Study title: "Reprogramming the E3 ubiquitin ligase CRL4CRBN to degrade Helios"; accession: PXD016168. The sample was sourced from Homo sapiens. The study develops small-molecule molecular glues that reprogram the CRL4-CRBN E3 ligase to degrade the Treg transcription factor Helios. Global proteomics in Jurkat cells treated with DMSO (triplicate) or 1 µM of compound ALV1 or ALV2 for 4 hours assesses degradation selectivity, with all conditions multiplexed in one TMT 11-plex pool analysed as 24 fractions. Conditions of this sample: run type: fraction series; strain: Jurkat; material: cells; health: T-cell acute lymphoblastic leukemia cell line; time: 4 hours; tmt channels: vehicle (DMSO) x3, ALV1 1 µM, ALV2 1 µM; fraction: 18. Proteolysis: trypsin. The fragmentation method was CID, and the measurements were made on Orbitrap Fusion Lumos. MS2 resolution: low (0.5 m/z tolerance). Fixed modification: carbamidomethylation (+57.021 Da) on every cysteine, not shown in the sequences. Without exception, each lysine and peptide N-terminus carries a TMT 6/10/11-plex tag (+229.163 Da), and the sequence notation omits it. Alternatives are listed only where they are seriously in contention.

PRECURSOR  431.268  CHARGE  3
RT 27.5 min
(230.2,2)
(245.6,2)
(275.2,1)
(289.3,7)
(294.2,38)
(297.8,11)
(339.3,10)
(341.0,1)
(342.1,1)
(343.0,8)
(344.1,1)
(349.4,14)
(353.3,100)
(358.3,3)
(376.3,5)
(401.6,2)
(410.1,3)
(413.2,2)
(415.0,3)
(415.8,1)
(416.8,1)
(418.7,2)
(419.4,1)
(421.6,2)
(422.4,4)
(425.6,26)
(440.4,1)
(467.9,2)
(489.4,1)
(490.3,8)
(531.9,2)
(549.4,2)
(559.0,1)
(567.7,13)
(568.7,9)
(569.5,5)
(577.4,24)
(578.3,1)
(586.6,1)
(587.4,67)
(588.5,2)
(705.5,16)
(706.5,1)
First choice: LPHQPGGK
Estimated confidence: secure, 99%
Modified residues: only the fixed ones | Elemental formula: C53[13C]8H100N14[15N]2O14 | Cleavages seen: 4 of 7 | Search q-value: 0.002 | From protein: Protein FMC1 homolog (FMC1, Q96HJ9) | Measured neutral mass: 1290.782 Da | Stretches of unproven order: L1-H3
Fragment annotation:
376.3,y1 +K
490.3,y3 +GG
587.4,y4 +P
294.2,y4++
577.4,b3 +LPH
289.3,b3++
705.5,b4 +Q
353.3,b4++
422.4,b2-H2O
549.4,a3
425.6,precursor-H2O+++
578.3,b3 iso1
588.5,y4 iso1
706.5,b4 iso1